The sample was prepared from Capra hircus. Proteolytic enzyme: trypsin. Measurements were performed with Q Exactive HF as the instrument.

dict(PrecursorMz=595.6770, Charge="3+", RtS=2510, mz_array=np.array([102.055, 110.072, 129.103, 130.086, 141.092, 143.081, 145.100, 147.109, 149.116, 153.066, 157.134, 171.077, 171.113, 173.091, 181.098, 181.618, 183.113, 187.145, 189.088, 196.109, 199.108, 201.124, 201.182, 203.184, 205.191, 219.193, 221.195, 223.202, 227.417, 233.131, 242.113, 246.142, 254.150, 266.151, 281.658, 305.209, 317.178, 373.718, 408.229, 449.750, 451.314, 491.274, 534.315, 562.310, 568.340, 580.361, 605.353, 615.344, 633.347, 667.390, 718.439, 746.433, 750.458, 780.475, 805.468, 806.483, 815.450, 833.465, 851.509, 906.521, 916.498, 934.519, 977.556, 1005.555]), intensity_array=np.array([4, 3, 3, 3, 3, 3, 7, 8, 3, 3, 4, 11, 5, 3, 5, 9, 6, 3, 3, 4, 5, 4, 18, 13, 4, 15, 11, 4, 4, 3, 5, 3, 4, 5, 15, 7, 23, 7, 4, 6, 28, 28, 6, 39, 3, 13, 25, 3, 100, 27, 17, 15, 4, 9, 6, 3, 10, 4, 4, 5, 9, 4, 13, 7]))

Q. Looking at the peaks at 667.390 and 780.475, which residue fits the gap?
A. The observed gap, 113.085, agrees with the residue mass of leucine or isoleucine (L/I), 113.084.

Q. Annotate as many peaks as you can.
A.
b3	633.35
b2	562.31
y1	451.31
b1	491.27
y3	667.39
a3	605.35
a4	718.44
b4	746.43
a7	977.56
y2	580.36
int(ST-H2O)	171.08
b5-H2O	815.45
y4	780.48
b6-H2O	916.50
b7	1005.56
tag ion	305.21
a5	805.47
a2	534.32
int(LS-H2O)	183.11
a6	906.52
b6	934.52
y5	851.51
int(LS)	201.12
b5	833.47
Imm-E	102.06
int(AA)	143.08
b3-H2O	615.34
int(TA)	173.09
int(ST)	189.09

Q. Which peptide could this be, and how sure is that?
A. (+304.21)-E(+57.02)AALSTALSEK(+304.21) (confidence 90%)

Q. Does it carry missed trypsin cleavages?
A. No missed cleavages.

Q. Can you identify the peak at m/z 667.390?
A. The peak at m/z 667.390 is assigned to y3, which represents the last 3 residues (SEK), charge 1+.

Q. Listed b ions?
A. b1, b2, b3, b4, b5, b6 and b7.